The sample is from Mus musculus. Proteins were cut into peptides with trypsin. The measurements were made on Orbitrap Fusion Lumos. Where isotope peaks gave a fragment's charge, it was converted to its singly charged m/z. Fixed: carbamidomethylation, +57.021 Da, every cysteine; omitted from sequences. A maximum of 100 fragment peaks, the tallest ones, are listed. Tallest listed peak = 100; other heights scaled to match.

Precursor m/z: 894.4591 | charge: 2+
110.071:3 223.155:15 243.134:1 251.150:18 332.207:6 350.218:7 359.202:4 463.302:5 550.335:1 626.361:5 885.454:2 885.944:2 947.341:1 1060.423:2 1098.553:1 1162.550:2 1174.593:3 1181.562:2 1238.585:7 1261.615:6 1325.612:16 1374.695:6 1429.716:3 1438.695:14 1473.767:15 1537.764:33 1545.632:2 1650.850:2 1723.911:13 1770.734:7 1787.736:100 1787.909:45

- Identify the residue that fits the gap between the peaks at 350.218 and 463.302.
  Subtraction gives 113.084, which matches the residue mass of leucine or isoleucine (L/I) (113.084).

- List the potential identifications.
  HIVLSGGSTM[+15.9949]YPGLPSR
Estimated confidence: 99%
Other candidates: -

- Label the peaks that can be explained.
  y3 359.202; y6 626.361; y11 1181.562; y12 1238.585; y13 1325.612; y14 1438.695; y15 1537.764; y16 1650.850; b2 251.150; b3 350.218; b4 463.302; b5 550.335; b11 1162.550; b14 1429.716; y13-CH4SO 1261.615; y14-CH4SO 1374.695; y15-CH4SO 1473.767; b3-H2O 332.207; b11-CH4SO 1098.553; a2 223.155; p-H2O++ 885.454; p-NH3++ 885.944; p 1787.909; H immonium 110.071